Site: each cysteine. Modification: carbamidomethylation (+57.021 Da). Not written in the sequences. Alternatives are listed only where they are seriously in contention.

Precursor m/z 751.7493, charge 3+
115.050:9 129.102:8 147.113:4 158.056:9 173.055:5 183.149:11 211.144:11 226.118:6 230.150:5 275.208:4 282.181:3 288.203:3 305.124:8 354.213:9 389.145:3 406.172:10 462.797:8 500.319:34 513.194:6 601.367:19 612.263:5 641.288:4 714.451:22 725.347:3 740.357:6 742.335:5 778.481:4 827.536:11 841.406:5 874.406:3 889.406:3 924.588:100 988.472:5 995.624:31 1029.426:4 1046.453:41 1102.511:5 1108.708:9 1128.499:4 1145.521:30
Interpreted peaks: 147.113 (y1 +K), 275.208 (y2 +K), 500.319 (y4 +PQ), 601.367 (y5 +T), 714.451 (y6 +I), 827.536 (y7 +L), 924.588 (y8 +P), 462.797 (y8 2+), 995.624 (y9 +A), 1108.708 (y10 +I), 158.056 (b1 +(carb)-N), 305.124 (b2 +F), 406.172 (b3 +T), 874.406 (b7), 1046.453 (b9 +GD), 1145.521 (b10 +V), 129.102 (y1-H2O), 389.145 (b3-NH3), 1029.426 (b9-NH3), 1128.499 (b10-NH3), 173.055 (int(DG)), 183.149 (int(PL-CO)), 211.144 (int(PL)), 226.118 (int(PQ)), 230.150 (int(TK)), 282.181 (int(IAP)), 354.213 (int(KPQ)), 513.194 (int(PQDGD)), 612.263 (int(PQDGDV))
Candidates:
  (carb)-NFTKPQDGDVIAPLITPQKK (99%)
Modified residues: carbamylation on the N-terminus | Chemical formula: C101H165N27O31 | Theoretical neutral mass: 2252.2165 Da | Matched intensity: 89% | Organism: Homo sapiens | Precursor neutral mass: 2252.226 Da

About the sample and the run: The sample was prepared from Homo sapiens. Conditions of this sample: clinical group: histologically normal; time: adult; material: CD4+ T cells; extract: basic reversed-phase peptide fractionation; method: basic reversed-phase fractionation, LTQ Orbitrap Velos; fraction: 19. Protease for the digest: trypsin. Fragmentation type: HCD.